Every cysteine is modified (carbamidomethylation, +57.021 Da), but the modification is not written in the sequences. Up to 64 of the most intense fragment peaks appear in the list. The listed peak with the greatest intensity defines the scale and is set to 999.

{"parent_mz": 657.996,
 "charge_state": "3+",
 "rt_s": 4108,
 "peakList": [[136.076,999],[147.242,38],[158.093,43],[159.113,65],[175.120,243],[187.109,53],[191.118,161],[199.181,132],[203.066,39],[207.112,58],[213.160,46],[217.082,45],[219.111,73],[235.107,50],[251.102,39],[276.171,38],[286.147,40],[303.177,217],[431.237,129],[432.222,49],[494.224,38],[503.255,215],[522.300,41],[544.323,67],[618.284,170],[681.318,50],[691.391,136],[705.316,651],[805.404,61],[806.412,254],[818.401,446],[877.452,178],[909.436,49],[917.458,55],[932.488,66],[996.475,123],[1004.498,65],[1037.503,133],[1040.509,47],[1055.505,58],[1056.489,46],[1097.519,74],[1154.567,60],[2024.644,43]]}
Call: FKEISEAYSVLSDAEQR
Probability correct: 99%
Mods: none; Chemical formula: C86H134N22O31; Intensity explained: 69%; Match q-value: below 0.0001
Peaks accounted for:
mz,ion
175.12,y1
303.18,y2
432.22,y3
503.26,y4
618.28,y5
705.32,y6
818.40,y7
917.46,y8
1004.50,y9
276.17,b2
805.40,b7
1055.51,b9
1154.57,b10
158.09,y1-NH3
286.15,y2-NH3
1037.50,b9-H2O
159.11,SV-CO internal
187.11,SV internal
203.07,SD internal
207.11,AY-CO internal
213.16,VL internal
217.08,SE internal
235.11,AY internal
251.10,YS internal
136.08,immonium Y
Looks chimeric with: LLGHTPPTDYADFLQQR, 3+, precursor 658.00. Ions: y3 431.24, b5 522.30, y4 544.32, y5 691.39, y6 806.41, y7 877.45, b9 932.49, y8 1040.51

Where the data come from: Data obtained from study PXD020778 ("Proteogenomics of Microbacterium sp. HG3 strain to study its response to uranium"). This one is from Microbacterium sp. Sample conditions: strain: HG3. Protein digestion was performed with trypsin. Acquired on Q Exactive HF.